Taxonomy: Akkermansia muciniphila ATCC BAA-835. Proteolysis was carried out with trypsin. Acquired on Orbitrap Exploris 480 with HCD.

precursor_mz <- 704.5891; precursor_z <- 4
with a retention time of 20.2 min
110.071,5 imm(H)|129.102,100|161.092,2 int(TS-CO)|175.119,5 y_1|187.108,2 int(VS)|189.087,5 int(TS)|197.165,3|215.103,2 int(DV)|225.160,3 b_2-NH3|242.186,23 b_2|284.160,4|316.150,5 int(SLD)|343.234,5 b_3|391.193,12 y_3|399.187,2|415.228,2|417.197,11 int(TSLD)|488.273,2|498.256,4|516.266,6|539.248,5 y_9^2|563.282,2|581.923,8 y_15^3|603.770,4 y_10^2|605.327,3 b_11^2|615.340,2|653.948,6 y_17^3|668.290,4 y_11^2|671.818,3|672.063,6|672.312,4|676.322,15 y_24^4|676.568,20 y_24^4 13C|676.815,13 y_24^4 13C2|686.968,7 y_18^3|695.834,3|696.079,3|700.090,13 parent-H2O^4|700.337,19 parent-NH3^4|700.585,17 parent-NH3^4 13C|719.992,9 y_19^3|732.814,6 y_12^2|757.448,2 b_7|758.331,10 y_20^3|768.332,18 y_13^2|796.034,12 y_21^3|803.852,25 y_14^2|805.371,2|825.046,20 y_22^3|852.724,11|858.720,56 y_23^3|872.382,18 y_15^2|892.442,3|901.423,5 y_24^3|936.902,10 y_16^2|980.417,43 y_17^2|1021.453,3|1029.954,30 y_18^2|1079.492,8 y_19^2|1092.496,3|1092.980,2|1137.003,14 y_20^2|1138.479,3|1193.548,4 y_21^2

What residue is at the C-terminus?
Residue: arginine (R).

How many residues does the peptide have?
Length: 25 residues.

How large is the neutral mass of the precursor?
2814.327 Da, found by subtracting 1.00728 from the m/z and multiplying the difference by 4.

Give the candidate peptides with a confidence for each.
LKTSLDVVSEHAAEEESARQEDSER
Chance of being right: 99%
Alternatives: n/a